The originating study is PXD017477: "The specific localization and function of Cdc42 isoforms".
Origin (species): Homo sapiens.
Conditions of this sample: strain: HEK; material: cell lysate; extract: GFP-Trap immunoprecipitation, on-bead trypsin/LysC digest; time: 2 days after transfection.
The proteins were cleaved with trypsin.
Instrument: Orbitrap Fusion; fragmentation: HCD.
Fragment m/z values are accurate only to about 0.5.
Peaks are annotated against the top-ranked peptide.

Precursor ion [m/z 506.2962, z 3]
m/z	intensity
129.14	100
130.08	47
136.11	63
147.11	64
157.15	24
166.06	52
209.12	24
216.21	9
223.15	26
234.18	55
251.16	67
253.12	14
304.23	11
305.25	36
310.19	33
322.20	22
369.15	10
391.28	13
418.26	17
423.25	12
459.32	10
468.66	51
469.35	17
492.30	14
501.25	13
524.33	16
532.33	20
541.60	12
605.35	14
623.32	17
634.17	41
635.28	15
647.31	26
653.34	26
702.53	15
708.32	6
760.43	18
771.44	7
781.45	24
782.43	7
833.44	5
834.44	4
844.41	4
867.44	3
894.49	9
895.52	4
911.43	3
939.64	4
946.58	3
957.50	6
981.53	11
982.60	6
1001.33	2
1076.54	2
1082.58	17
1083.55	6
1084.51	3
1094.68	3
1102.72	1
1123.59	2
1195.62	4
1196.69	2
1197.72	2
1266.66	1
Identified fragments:
147.11,y1 +K
310.19,y2 +Y
423.25,y3 +L
524.33,y4 +T
653.34,y5 +E
781.45,y6 +K
391.28,y6^2
894.49,y7 +L
981.53,y8 +S
1082.58,y9 +T
1195.62,y10 +L
1266.66,y11 +A
634.17,y11^2
702.53,y12^2 +H
468.66,y12^3
251.16,b2 +IH
322.20,b3 +A
623.32,b6 +LTS
369.15,b7^2 +L
1094.68,b10 +KET
129.14,y1-H2O
304.23,b3-H2O
418.26,b4-NH3
605.35,b6-H2O
223.15,a2
136.11,imm(Y)
782.43,y6 iso1
895.52,y7 iso1
982.60,y8 iso1
1083.55,y9 iso1
1196.69,y10 iso1
Possible identities: {"IHALTSLKETLYK": "99%"}
Modified residues: none; Theoretical neutral mass: 1515.8661 Da; Intensity explained: 61%; Cleavages seen: 12 of 12; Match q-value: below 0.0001; Source protein: Serine/threonine-protein kinase ATR (ATR, Q13535); Residues: 1301-1313; Protein's organism: Homo sapiens; Precursor neutral mass: 1515.867 Da; Order not fixed by the main ion series: none